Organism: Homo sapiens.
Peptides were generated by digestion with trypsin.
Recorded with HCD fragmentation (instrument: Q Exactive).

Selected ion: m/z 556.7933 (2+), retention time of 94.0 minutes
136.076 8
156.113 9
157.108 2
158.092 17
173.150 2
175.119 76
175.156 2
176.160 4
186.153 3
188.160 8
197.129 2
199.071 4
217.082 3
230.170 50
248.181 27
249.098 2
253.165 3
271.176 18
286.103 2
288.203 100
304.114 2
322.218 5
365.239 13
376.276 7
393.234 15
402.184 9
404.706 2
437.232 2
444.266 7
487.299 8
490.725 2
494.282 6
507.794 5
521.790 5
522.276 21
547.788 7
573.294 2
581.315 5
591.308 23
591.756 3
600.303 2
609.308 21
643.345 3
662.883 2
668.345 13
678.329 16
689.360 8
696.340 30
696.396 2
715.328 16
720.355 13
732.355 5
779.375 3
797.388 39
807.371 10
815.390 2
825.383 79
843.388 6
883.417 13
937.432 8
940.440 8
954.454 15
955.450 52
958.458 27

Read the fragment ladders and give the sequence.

The precursor ion at m/z 556.7933 carries charge 2+, so its neutral mass is 1111.572 Da.

y series, reading in from the C-terminus, initial value water plus a proton (19.018):
y1 175.119: +156.101 = R
y2 288.203: +113.084 = L/I
y ion 591.308: +303.105 = unidentified residues
y ion 720.355: +129.047 = E
Subtract the last y ion from the whole peptide (MH+): 392.22 = Y with the terminal +229.16

b series | from N-terminus | start H+ (1.007):
b1 393.234: +392.227 = Y with the terminal +229.16
b2 522.276: +129.042 = E
b3 609.308: +87.032 = S
b4 696.340: +87.032 = S
b5 825.383: +129.043 = E
MH+ - H2O - last b ion: 269.19 = a gap that could be L/I + R

The spectrum is assigned to (tmt)-YESSEIR, calculated mass 1111.571 Da. Note that the steps do not separate L from I.

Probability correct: 0.99
Assignments: y1 (175.12), y2 (288.20), y5 (591.31), y6 (720.36), b1 (393.23), b2 (522.28), b3 (609.31), b4 (696.34), b5 (825.38), y1-H2O (157.11), y1-NH3 (158.09), y2-NH3 (271.18), y5-H2O (573.29), b4-H2O (678.33), b5-H2O (807.37), a1 (365.24), a2 (494.28), a3 (581.32), a4 (668.35), a5 (797.39), prec-H2O^2 (547.79), int. ES-H2O (199.07), int. ES (217.08), int. ESS-H2O (286.10), int. ESS (304.11), imm. Y (136.08), whole tag (230.17)